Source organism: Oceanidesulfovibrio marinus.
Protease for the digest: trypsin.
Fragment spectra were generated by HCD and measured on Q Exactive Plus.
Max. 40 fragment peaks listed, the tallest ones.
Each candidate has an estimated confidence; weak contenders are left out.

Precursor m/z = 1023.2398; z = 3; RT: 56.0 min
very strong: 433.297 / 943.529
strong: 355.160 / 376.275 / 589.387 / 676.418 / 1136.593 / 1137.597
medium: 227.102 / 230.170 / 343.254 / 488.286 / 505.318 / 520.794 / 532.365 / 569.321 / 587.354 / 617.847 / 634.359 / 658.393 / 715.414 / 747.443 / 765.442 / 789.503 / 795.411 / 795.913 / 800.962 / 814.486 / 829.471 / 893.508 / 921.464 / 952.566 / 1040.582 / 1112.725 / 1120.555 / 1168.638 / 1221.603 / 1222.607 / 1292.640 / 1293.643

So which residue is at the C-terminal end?
Lysine (K)

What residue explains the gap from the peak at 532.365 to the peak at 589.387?
Here the gap is 57.022, a match for glycine (G) with its residue mass of 57.021.

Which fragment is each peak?
y1 +K(tmt) (376.275), y2 +G (433.297), y3 +V (532.365), y4 +G (589.387), y5 +S (676.418), y6 +I (789.503), y7 +Y (952.566), y9 +SE (1168.638), b1 +(tmt)-I (343.254), b5 (715.414), b6 +V (814.486), b7 +E (943.529), b8 +P (1040.582), EP internal (227.102), PPPPV internal (488.286), PPPPVV internal (587.354), cleaved tag (230.170)

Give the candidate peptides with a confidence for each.
(tmt)-IPSSTVEPPPPVVAGLESEYISGVGK(tmt)
Est. probability: 0.99

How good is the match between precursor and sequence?
The calculated m/z comes out at 1023.2371, for an error of +2.6 ppm.

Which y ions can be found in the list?
y1, y2, y3, y4, y5, y6, y7 and y9.

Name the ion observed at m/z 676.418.
m/z 676.418 = y5; the last 5 residues (SGVGK), charge 1+.

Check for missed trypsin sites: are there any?
No, none.